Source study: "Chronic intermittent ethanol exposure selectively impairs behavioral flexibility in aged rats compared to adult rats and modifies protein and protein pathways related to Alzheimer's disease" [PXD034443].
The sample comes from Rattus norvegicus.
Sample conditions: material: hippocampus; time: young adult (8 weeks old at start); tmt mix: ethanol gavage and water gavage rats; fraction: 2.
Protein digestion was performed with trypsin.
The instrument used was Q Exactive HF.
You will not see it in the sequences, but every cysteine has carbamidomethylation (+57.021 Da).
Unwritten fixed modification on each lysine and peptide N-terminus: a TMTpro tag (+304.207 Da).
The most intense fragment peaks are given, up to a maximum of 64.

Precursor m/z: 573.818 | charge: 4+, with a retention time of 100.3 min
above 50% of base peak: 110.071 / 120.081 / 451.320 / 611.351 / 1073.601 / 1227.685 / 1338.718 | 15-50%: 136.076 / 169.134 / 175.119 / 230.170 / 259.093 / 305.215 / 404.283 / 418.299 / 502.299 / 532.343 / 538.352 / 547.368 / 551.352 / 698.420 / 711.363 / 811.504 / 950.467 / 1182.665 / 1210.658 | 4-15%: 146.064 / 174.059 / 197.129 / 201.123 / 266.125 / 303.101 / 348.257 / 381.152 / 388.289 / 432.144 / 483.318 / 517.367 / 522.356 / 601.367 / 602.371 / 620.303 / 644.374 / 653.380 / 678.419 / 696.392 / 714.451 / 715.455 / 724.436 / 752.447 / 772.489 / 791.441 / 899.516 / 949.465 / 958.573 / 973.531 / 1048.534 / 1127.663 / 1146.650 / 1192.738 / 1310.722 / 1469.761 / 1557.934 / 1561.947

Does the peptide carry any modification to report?
Nope.

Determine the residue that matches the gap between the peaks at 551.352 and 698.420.
A residue mass of 147.068, that of phenylalanine (F), matches the observed gap of 147.068.

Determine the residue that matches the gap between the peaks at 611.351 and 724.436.
Peak-to-peak difference 113.085; matches leucine or isoleucine (L/I), residue mass 113.084.

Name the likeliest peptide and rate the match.
VFFLFDHQMVLCK (confident, 99%)

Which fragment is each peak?
imm F	120.081
imm H	110.071
y1	451.320
b8	1338.718
b6	1073.601
y2	611.351
b3	698.420
intact tag	305.215
b2	551.352
b7	1210.658
b4	811.504
b1	404.283
a7	1182.665
y3	724.436
a8	1310.722
b5	958.573
b9	1469.761
internal HQ	266.125
internal DHQ	381.152

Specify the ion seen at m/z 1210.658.
The peak at m/z 1210.658 is b7: the first 7 residues (VFFLFDH), charge 1+.